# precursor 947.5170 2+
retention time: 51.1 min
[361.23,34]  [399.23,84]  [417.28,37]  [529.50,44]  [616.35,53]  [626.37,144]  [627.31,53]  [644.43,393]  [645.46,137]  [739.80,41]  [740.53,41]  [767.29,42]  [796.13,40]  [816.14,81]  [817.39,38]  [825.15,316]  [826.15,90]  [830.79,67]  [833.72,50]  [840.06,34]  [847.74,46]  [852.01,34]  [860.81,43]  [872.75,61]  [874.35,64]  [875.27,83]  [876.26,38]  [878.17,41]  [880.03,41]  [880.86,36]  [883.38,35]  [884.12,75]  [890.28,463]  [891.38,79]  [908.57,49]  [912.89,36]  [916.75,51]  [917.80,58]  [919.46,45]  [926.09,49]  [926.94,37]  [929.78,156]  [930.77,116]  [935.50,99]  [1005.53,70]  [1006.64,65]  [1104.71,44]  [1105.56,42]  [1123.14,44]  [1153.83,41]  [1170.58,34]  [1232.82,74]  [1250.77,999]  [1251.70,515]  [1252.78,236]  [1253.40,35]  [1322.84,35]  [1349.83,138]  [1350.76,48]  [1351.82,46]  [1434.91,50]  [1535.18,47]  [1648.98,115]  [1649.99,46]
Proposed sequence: DTSLKVPHGESGIIVDVK (almost certain, 99%)
Chemical formula: C83H140N22O28; Error: -0.7 ppm; Intensity explained: 62%; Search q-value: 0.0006; Species: Clostridioides difficile
Assigned peaks: 361.23 y3, 1153.83 y11, 1250.77 y12, 1349.83 y13, 796.13 y15++, 890.28 y17++, 417.28 b4, 644.43 b6, 935.50 b9, 1434.91 b14, 1648.98 b16, 825.15 b16++, 1232.82 y12-H2O, 399.23 b4-H2O, 626.37 b6-H2O, 816.14 b16-H2O++, 616.35 a6, 627.31 b6-H2O M+1, 645.46 b6 M+1, 1251.70 y12 M+1, 1350.76 y13 M+1, 1649.99 b16 M+1

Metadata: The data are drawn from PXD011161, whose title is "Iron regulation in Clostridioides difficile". The analysed material came from Clostridioides difficile 050-P50-2011. Sample details: material: cells (cytoplasmic proteome); genotype: wild type; treatment: low iron; dose: 0.2 µM iron; time: exponential growth phase; medium: Clostridium difficile minimal medium (CDMM). The protease here was trypsin. The peptide ions were fragmented by CID; the mass spectrometer was LTQ Orbitrap Elite. Fragment tolerance: 0.5 m/z.